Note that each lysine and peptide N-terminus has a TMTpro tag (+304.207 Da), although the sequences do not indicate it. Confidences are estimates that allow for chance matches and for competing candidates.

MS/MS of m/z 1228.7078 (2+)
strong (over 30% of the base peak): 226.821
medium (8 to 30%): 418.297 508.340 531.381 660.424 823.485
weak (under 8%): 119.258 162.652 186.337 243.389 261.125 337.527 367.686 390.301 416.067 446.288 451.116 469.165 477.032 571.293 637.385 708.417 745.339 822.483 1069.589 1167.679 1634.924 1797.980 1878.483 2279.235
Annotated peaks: 508.340 y2, 637.385 y3, 708.417 y4, 418.297 b1, 531.381 b2, 660.424 b3, 823.485 b4, 390.301 a1
Best match: LIEYPGALQVVNFAEGK [confident, 99%]
Modified residues: only the fixed ones
Molecular formula: C102[13C]14H184N22[15N]4O31
Precursor mass error: +1.6 ppm
Matched intensity: 30%
Order not shown by the fragments: P5-F13, G16-K17

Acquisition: Peptides were produced with trypsin as the protease. Data were collected on Orbitrap Fusion Lumos.